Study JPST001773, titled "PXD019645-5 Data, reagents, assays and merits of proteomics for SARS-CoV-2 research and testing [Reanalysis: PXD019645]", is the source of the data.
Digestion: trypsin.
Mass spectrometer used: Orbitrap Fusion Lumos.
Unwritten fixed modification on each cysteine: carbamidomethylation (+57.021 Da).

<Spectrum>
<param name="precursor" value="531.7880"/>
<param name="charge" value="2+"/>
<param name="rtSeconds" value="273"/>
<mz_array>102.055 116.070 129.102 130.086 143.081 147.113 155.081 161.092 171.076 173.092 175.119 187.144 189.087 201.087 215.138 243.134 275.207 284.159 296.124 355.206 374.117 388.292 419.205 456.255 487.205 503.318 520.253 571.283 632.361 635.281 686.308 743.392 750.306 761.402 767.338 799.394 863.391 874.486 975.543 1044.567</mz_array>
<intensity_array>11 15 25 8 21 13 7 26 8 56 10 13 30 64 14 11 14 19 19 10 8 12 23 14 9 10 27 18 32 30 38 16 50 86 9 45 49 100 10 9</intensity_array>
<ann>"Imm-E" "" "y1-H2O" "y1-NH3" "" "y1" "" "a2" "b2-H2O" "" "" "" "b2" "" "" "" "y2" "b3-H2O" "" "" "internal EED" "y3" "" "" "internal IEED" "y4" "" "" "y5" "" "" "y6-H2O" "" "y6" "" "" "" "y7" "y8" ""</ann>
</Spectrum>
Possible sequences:
1) STIEEDLKK [moderate, 65%]
2) STLEEDLKK [very weak, 35%]
The sequence fits with Ile and with Leu.